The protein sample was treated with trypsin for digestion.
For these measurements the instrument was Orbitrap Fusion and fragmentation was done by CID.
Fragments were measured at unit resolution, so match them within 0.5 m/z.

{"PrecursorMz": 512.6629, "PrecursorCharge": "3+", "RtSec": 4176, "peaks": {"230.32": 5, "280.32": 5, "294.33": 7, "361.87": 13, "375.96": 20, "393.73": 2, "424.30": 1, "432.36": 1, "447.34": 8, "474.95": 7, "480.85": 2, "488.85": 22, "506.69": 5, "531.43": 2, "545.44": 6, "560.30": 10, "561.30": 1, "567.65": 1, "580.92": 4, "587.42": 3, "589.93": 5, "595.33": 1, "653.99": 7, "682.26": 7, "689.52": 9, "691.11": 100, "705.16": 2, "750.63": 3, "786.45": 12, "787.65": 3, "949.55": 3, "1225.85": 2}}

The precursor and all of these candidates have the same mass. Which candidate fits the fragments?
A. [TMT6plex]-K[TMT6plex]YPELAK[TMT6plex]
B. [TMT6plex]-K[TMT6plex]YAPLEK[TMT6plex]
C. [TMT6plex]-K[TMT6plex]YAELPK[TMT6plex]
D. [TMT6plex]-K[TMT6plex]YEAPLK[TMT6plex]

[TMT6plex]-K[TMT6plex]YPELAK[TMT6plex], listed as A.

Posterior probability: 99%
Interpreted peaks:
y2 447.34
y3 560.30
y4 689.52
y5 786.45
y6 949.55
b1 587.42
b1^2 294.33
b2 750.63
b2^2 375.96
b4^2 488.85
b5^2 545.44
b6^2 580.92
precursor-H2O^3 506.69
y3 iso1 561.30
y5 iso1 787.65